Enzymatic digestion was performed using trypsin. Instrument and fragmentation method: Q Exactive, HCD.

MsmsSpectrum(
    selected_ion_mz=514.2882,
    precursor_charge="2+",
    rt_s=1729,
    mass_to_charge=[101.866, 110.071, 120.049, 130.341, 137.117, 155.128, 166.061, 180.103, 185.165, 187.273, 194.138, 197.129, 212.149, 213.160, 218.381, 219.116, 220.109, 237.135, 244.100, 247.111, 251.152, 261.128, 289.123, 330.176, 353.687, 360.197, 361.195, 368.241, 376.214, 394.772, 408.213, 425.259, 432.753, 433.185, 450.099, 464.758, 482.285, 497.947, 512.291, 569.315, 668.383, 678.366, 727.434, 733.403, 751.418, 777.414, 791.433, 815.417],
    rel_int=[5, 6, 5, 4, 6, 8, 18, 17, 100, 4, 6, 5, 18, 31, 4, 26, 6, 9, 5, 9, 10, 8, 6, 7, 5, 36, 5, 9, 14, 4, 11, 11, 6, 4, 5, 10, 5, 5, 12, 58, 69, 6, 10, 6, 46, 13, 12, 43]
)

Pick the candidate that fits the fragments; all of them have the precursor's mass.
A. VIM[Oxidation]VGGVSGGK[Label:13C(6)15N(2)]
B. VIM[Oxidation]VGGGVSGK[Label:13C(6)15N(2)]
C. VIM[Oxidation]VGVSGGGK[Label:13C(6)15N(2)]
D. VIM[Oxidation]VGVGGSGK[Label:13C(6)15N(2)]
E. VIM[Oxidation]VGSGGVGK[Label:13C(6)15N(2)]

Option: E; peptide: VIM[Oxidation]VGSGGVGK[Label:13C(6)15N(2)]. Matched b and y fragment ions: 10 for A, 10 for B, 10 for C, 10 for D and 12 for E.

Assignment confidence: 99%
Fragment ions:
- y1, 155.128
- y2, 212.149
- y4, 368.241
- y5, 425.259
- y6, 512.291
- y7, 569.315
- y8, 668.383
- y9, 815.417
- y9^2, 408.213
- y10^2, 464.758
- b2, 213.160
- b3, 360.197
- y1-18, 137.117
- y2-18, 194.138
- y9-64, 751.418
- y9-64^2, 376.214
- y10-64^2, 432.753
- a2, 185.165
- int. M[Oxidation]V-28, 219.116
- int. M[Oxidation]V, 247.111
- int. IM[Oxidation], 261.128